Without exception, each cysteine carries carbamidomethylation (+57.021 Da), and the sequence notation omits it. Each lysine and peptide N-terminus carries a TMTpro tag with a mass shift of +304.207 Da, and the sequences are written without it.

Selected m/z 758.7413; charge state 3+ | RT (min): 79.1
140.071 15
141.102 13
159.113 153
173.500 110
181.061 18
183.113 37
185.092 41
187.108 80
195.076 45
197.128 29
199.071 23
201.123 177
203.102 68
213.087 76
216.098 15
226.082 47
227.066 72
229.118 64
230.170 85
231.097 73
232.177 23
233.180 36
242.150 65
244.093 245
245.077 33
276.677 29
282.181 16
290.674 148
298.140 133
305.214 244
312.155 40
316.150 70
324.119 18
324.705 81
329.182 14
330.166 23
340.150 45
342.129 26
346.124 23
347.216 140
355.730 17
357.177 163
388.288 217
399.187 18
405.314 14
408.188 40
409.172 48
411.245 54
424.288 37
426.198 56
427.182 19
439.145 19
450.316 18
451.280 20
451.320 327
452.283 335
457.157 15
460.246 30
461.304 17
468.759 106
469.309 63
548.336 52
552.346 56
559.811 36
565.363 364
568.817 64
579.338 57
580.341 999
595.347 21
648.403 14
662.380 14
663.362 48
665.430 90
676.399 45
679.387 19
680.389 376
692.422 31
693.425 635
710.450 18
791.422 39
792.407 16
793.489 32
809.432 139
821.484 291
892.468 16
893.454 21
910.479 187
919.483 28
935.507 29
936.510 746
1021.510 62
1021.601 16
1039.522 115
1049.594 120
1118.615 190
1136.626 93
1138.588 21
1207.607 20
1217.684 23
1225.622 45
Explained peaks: y(1) +K at 451.32, y(2) +N at 565.36, y(3) +D at 680.39, y(4) +E at 809.43, y(5) +T at 910.48, y(6) +E at 1039.52, y(7) +V at 1138.59, y(8) +S at 1225.62, b(1) +F at 452.28, b(2) +Q at 580.34, b(3) +I at 693.43, b(4) +Q at 821.48, b(5) +D at 936.51, b(6) +I at 1049.59, b(7) +S at 1136.63, y(2)-NH3 at 548.34, y(3)-H2O at 662.38, y(3)-NH3 at 663.36, y(4)-H2O at 791.42, y(4)-NH3 at 792.41, y(5)-H2O at 892.47, y(5)-NH3 at 893.45, y(6)-H2O at 1021.51, y(8)-H2O at 1207.61, b(3)-NH3 at 676.40, b(5)-NH3 at 919.48, b(7)-H2O at 1118.62, b(8)-H2O at 1217.68, a(1) at 424.29, a(2) at 552.35, a(3) at 665.43, a(4) at 793.49, a(6) at 1021.60, internal SV-CO at 159.11, internal IS-H2O at 183.11, internal SV at 187.11, internal IS at 201.12, internal ET-CO at 203.10, internal ET-H2O at 213.09, internal QD-CO at 216.10, internal ED-H2O at 227.07, internal DI at 229.12, internal ET at 231.10, internal QI at 242.15, internal QD at 244.09, internal ED at 245.08, internal DIS-H2O at 298.14, internal VET-H2O at 312.16, internal DIS at 316.15, internal VET at 330.17, internal TED at 346.12, internal IQD at 357.18, whole tag at 305.21
What it could be:
  FQIQDISVETEDNK (high)
Mods: only the fixed ones | Formula: C87[13C]14H162N20[15N]4O34 | Calculated monoisotopic mass: 2273.2036 Da | Precursor mass error: -0.7 ppm | Share of listed intensity explained: 78% | Bonds covered: 13 of 13

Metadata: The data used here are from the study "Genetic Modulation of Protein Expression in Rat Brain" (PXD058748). Source organism: Rattus norvegicus. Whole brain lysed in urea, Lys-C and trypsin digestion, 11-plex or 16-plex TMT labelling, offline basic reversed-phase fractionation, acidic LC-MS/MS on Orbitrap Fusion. Sample conditions: material: whole brain. Digestion: trypsin. Spectra were acquired by HCD fragmentation; the instrument was Orbitrap Fusion.